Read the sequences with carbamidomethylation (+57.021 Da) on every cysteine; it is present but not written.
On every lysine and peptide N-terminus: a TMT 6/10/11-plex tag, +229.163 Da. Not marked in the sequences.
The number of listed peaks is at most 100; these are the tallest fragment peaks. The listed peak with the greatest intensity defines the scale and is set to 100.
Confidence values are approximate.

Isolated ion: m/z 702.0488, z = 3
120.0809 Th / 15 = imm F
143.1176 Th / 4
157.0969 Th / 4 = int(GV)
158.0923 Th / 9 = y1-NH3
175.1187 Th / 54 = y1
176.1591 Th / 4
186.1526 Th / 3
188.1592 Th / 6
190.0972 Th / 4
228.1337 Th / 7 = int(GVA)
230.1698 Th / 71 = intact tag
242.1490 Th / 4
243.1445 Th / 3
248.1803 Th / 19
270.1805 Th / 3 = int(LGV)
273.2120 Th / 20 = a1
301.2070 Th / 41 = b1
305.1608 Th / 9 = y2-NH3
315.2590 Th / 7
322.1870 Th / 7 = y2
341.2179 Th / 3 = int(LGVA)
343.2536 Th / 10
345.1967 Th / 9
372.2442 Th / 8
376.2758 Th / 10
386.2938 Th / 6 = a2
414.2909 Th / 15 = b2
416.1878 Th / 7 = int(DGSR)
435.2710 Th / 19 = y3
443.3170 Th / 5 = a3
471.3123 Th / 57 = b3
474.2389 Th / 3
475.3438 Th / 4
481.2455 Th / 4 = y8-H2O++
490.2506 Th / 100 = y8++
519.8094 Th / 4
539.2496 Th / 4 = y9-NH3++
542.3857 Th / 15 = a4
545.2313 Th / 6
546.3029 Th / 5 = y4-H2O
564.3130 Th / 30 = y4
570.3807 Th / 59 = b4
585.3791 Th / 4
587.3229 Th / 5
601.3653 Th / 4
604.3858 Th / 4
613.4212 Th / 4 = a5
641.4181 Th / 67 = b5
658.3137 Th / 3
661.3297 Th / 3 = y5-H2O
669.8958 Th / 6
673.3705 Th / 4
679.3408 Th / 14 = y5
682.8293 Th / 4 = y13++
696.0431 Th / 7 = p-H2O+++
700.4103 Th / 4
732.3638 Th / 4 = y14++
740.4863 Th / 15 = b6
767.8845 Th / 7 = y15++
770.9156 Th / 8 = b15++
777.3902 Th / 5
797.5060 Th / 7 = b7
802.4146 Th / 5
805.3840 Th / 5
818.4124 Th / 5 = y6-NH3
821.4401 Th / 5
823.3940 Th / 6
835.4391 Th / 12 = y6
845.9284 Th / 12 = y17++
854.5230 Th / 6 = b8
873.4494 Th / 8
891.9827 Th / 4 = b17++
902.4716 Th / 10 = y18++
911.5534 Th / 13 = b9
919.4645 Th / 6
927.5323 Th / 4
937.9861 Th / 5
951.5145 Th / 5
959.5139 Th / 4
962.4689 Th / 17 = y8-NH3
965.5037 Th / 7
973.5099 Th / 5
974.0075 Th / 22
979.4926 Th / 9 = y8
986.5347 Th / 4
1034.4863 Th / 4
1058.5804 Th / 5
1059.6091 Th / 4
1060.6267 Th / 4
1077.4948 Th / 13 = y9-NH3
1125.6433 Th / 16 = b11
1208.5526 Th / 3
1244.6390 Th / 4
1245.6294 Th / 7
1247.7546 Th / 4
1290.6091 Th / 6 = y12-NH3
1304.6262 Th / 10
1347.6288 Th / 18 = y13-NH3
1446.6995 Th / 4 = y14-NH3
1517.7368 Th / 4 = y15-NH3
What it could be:
1) ALGVAVGGGVDGSRDELFR 99%
Monoisotopic mass: 2103.1276 Da; Precursor error: -1.4 ppm; Species: Homo sapiens

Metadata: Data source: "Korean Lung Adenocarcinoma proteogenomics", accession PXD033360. Sampled organism(s): Homo sapiens. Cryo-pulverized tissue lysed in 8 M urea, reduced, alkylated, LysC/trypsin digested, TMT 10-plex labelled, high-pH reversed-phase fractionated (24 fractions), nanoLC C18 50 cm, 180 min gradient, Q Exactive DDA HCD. Experimental condition: material: lung tissue; clinical group: never-smoker lung adenocarcinoma without EGFR or ALK alteration; extract: tryptic peptides, high-pH reversed-phase fraction, global proteome; fraction: 21. Protease: trypsin. Fragmentation: HCD; instrument: Q Exactive.